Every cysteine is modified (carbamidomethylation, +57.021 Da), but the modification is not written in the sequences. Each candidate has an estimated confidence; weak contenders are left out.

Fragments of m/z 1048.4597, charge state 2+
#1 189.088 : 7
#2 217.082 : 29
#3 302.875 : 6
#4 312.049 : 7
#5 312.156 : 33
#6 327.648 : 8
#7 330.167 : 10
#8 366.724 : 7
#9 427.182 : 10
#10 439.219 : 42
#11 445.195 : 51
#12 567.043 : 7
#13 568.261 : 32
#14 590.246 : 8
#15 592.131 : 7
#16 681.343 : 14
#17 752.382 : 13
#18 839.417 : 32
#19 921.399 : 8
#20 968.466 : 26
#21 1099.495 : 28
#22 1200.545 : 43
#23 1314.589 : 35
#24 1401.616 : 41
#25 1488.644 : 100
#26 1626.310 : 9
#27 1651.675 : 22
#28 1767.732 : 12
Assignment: DTLDYSSNTMESALQ[Deamidated]YEK 0.99
PTMs: deamidation on Q15
Species: Homo sapiens
Residues the ladder does not order: D1-T2, Y16-K18
What each peak is:
- 189.088: a_2
- 217.082: b_2
- 312.156: b_3-H2O
- 330.167: b_3
- 427.182: b_4-H2O
- 439.219: y_3
- 445.195: b_4
- 568.261: y_4
- 590.246: b_5-H2O
- 681.343: y_5
- 752.382: y_6
- 839.417: y_7
- 968.466: y_8
- 1099.495: y_9
- 1200.545: y_10
- 1314.589: y_11
- 1401.616: y_12
- 1488.644: y_13

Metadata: Organism: Homo sapiens. The sample: run type: fraction series; material: cell lysate tryptic digest; method: 2D SCX-RP UHPLC-MS/MS, long gradients; fraction: SCX 5 mM salt step. The proteins had been digested by trypsin. Ions fragmented via HCD.